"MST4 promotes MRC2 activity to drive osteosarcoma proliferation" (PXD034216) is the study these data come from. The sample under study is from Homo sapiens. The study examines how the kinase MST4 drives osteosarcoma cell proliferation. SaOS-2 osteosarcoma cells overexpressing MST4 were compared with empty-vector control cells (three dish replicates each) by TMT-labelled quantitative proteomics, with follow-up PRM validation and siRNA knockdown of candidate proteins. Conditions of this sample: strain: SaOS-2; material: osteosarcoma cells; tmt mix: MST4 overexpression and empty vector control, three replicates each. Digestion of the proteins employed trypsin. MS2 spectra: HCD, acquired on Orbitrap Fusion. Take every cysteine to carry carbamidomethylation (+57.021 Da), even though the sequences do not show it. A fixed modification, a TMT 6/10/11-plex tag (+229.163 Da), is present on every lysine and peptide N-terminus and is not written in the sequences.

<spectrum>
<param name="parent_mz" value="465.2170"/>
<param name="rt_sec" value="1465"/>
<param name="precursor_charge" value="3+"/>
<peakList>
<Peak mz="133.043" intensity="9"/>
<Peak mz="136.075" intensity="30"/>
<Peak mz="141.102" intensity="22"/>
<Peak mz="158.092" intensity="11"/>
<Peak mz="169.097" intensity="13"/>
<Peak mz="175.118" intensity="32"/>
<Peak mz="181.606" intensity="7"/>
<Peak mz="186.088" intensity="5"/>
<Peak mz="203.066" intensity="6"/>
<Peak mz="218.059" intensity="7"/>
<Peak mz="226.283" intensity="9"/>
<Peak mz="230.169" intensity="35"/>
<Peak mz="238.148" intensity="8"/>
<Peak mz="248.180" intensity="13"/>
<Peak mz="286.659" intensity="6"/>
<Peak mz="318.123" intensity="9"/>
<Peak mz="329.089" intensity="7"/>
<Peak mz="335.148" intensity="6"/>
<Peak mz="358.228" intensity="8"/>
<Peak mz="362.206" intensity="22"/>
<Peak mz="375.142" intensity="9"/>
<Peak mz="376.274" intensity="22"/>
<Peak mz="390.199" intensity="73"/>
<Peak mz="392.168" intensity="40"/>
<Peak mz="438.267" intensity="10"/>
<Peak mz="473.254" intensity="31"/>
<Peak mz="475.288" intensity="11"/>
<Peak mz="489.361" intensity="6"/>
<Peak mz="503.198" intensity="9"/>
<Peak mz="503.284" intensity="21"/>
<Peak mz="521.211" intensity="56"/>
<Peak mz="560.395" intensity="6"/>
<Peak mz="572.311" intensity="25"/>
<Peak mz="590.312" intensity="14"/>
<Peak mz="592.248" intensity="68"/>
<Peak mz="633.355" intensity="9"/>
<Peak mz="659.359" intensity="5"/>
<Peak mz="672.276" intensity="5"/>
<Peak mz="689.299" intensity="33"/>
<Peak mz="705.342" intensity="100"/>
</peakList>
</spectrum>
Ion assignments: y1+ +R at 175.118 | y2+ +C at 335.148 | y3+ +G at 392.168 | y4+ +E at 521.211 | y5+ +A at 592.248 | y6+ +P at 689.299 | b1+ +C at 390.199 | b2+ +L at 503.284 | b3+ +S at 590.312 | b4+ +D at 705.342 | y1-NH3+ at 158.092 | y2-NH3+ at 318.123 | y3-NH3+ at 375.142 | y4-H2O+ at 503.198 | y6-NH3+ at 672.276 | a1+ at 362.206 | a2+ at 475.288 | int PA-CO at 141.102 | int PA at 169.097 | int SD at 203.066 | int GC at 218.059 | imm C(cam) at 133.043 | intact tag at 230.169
Best candidate: CLSDPAEGCR 99%
Mods: only the fixed ones | Chemical formula: C52[13C]4H93N16[15N]O20S2 | Theoretical neutral mass: 1392.6329 Da | Cleavages seen: 9 of 9 | Protein match: Dynein axonemal assembly factor 5 (DNAAF5, Q86Y56) | Location: 84-93 | Protein's organism: Homo sapiens | Precursor neutral mass: 1392.629 Da | Residues whose order the peaks leave open: none